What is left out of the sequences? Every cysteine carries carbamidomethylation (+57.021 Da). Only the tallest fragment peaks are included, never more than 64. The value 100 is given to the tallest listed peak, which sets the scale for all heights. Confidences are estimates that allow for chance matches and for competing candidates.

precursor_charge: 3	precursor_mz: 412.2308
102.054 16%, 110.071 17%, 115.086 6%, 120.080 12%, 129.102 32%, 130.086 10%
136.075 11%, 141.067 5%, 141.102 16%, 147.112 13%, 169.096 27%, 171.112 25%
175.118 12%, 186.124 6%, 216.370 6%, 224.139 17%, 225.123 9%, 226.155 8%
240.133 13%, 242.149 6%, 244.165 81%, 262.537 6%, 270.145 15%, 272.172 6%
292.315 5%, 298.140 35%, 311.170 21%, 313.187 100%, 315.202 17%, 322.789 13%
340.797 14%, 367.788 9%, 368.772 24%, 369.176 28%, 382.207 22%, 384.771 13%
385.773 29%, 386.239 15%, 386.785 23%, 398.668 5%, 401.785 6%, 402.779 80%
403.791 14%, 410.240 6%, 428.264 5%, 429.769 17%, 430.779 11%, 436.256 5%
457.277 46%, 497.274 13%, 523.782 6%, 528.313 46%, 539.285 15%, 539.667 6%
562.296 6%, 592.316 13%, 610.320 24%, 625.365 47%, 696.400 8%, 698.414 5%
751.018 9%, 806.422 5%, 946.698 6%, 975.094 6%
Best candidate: [+42.0106]-AKPAEAPAAAAPK (0.99)
Monoisotopic mass: 1233.6717 Da
Precursor error: -0.9 ppm
Share of listed intensity explained: 61%
Cleavages seen: 10 of 12
Protein match: Dihydrolipoyllysine-residue succinyltransferase component of 2-oxoglutarate dehydrogenase complex, mitochondrial (DLST, P36957)
Observed mass: 1233.671 Da
Residues whose order the peaks leave open: A1-K2, P3-A4
Identified fragments:
y1 +K 147.112
y2 +P 244.165
y3 +A 315.202
y4 +A 386.239
y5 +A 457.277
y6 +A 528.313
y7 +P 625.365
y7++ 313.187
y8 +A 696.400
y11++ +PAE 497.274
b2 +[+42.0106]-AK 242.149
b4 +PA 410.240
b5 +E 539.285
b5++ 270.145
b6 +A 610.320
y1-H2O 129.102
y1-NH3 130.086
y2-H2O 226.155
b2-H2O 224.139
b2-NH3 225.123
int. PA-CO 141.102
int. PA 169.096
int. APA 240.133
int. PAE 298.140
int. APAA 311.170
int. PAEA 369.176
int. PAAAA 382.207
imm(E) 102.054

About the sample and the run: The sample analysed here came from Homo sapiens. The digest was prepared with trypsin. The fragments were produced by HCD.